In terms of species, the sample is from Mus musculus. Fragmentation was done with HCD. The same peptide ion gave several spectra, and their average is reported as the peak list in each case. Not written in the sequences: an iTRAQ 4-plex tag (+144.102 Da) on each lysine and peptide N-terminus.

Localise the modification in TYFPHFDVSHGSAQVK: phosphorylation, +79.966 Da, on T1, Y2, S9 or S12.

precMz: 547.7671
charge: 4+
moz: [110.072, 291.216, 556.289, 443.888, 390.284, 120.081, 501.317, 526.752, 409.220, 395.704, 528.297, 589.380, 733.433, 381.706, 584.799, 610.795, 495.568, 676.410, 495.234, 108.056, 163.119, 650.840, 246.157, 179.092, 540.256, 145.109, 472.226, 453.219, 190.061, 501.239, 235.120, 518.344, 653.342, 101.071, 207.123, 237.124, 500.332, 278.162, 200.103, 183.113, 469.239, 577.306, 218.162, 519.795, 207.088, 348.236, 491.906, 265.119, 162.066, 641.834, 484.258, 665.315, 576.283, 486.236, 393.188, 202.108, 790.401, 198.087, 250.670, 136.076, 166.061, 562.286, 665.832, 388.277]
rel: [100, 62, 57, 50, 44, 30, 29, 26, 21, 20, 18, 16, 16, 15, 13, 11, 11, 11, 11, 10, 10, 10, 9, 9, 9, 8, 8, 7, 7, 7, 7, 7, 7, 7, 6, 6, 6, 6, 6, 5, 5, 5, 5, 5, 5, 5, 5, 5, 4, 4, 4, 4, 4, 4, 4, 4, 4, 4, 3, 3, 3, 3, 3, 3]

Localized to S9: TYFPHFDVS(ph)HGSAQVK. S9 accounts for y5+ at 676.410 and y6+ at 733.433, which S12 cannot do. The ions b2+ at 409.220, b7++ at 526.752 and b3+ at 556.289 fit S9 and not Y2. b2+ at 409.220, b7++ at 526.752 and b3+ at 556.289 can be explained by S9 but not by T1.

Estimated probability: 99%
Interpreted peaks:
m/z 291.22: y1+
m/z 390.28: y2+
m/z 518.34: y3+
m/z 589.38: y4+
m/z 676.41: y5+
m/z 733.43: y6+
m/z 246.16: b1+
m/z 409.22: b2+
m/z 556.29: b3+
m/z 653.34: b4+
m/z 790.40: b5+
m/z 395.70: b5++
m/z 469.24: b6++
m/z 526.75: b7++
m/z 576.28: b8++
m/z 500.33: y3-H2O+
m/z 501.32: y3-NH3+
m/z 519.80: y9-H3PO4++
m/z 577.31: y10-H3PO4++
m/z 650.84: y11-H3PO4++
m/z 610.80: b9-H3PO4++
m/z 218.16: a1+
m/z 528.30: a3+
m/z 200.10: internal-AQ
m/z 207.12: internal-PH-CO
m/z 235.12: internal-PH
m/z 101.07: immonium Q
m/z 110.07: immonium H
m/z 120.08: immonium F
m/z 136.08: immonium Y
m/z 145.11: whole tag